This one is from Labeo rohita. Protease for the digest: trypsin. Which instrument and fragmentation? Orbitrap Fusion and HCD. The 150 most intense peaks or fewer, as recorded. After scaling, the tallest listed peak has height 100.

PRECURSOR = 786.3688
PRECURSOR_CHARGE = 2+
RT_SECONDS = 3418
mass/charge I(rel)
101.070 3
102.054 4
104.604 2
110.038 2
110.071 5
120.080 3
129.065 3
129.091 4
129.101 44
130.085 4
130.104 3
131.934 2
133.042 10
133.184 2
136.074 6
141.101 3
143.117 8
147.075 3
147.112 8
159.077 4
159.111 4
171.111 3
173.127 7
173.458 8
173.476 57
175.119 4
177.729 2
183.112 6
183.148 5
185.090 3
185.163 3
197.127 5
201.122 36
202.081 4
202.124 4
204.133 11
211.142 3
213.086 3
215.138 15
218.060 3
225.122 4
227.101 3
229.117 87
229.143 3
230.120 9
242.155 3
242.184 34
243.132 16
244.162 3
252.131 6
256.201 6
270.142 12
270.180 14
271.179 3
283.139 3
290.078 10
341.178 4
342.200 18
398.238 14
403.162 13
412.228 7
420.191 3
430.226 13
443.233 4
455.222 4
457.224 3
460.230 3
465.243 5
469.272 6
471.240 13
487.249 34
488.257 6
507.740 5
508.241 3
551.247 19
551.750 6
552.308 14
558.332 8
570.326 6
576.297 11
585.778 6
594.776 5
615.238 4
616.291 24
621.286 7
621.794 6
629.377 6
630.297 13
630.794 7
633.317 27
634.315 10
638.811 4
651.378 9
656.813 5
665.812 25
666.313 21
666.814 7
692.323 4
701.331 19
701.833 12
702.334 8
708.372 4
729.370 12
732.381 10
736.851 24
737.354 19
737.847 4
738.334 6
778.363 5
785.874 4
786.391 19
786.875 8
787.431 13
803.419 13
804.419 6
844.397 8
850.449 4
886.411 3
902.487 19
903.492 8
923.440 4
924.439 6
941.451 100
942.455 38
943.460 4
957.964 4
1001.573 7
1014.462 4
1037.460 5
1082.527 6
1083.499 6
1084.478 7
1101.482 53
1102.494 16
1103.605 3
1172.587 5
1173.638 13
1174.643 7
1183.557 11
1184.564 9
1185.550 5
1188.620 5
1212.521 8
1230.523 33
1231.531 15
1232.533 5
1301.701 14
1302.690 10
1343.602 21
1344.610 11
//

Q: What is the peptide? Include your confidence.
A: VEIEC[+57.0215]PDIEGPEGK
Assignment confidence: confident

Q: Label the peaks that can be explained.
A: 147.112: y1, 204.133: y2, 430.226: y4, 487.249: y5, 616.291: y6, 729.370: y7, 844.397: y8, 941.451: y9, 1101.482: y10, 551.247: y10^2, 1230.523: y11, 1343.602: y12, 229.117: b2, 342.200: b3, 471.240: b4, 129.101: y1-18, 130.085: y1-17, 923.440: y9-18, 1212.521: y11-18, 201.122: a2, 185.090: internal-PD-28, 213.086: internal-PD, 215.138: internal-EI-28, 225.122: internal-EI-18, 227.101: internal-PE, 243.132: internal-EI, 290.078: internal-EC[+57.0215], 403.162: internal-IEC[+57.0215], 102.054: imm E, 133.042: imm C(cam), 130.104: y1-18+i, 202.124: a2+i, 230.120: b2+i, 488.257: y5+i, 551.750: y10^2+i, 942.455: y9+i, 943.460: y9+2i, 1102.494: y10+i, 1231.531: y11+i, 1232.533: y11+2i, 1344.610: y12+i

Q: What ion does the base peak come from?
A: Identity of m/z 941.451: y9 - the last 9 residues (PDIEGPEGK), charge 1+.

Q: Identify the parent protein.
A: Neuroblast differentiation-associated AHNAK isoform X1 (ROHU_014473, A0A498NUL3), residues 102 to 115.

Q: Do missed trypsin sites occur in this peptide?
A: Count: 0.

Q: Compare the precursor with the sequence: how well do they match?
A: We calculate m/z 786.3665, so the error is +2.9 ppm.